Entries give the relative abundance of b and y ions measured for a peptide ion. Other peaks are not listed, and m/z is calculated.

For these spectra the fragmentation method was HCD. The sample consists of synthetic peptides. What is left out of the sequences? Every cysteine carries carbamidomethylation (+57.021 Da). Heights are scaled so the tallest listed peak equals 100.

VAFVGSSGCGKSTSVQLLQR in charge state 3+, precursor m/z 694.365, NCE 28
171.11 16 b2
175.12 2 y1
303.18 2 y2
318.18 28 b3
329.21 1 y5²⁺
378.74 1 y6²⁺
416.26 3 y3
417.25 4 b4
474.27 1 b5
516.30 1 y9²⁺
529.35 4 y4
561.30 1 b6
580.34 1 y10²⁺
608.85 1 y11²⁺
648.34 1 b7
657.40 6 y5
663.31 1 b14²⁺
688.87 2 y12²⁺
717.38 7 y13²⁺
756.47 2 y6
760.90 8 y14²⁺
804.41 13 y15²⁺
832.92 100 y16²⁺
833.42 73 b17²⁺
843.50 4 y7
882.46 34 y17²⁺
944.55 2 y8
955.99 25 y18²⁺
991.51 9 y19²⁺
1031.58 5 y9
1159.68 1 y10
1216.70 1 y11
1433.75 1 y13

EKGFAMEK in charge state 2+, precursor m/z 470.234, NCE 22
147.11 100 y1
332.66 4 b6²⁺
397.18 9 b7²⁺
462.23 15 b4
664.31 25 b6
793.35 48 b7

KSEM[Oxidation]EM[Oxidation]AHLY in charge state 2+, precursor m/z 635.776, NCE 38
182.08 45 y1
216.13 22 b2
295.17 52 y2
345.18 17 b3
384.65 16 b6²⁺
432.22 81 y3
488.70 65 b8²⁺
492.21 6 b4
503.26 24 y4
545.24 10 b9²⁺
621.25 20 b5
650.30 10 y5
768.29 22 b6
779.34 15 y6
839.33 100 b7
976.39 20 b8
1142.45 15 y9

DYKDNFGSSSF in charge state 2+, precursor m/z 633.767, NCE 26
166.09 93 y1
253.12 100 y2
279.10 11 b2
340.15 17 y3
407.19 5 b3
420.68 13 b7²⁺
427.18 6 y4
464.20 10 b8²⁺
484.20 16 y5
522.22 8 b4
631.27 12 y6
636.26 14 b5
783.33 31 b6
840.35 24 b7
860.34 5 y8
927.38 34 b8
988.44 46 y9
1014.42 32 b9
1101.45 24 b10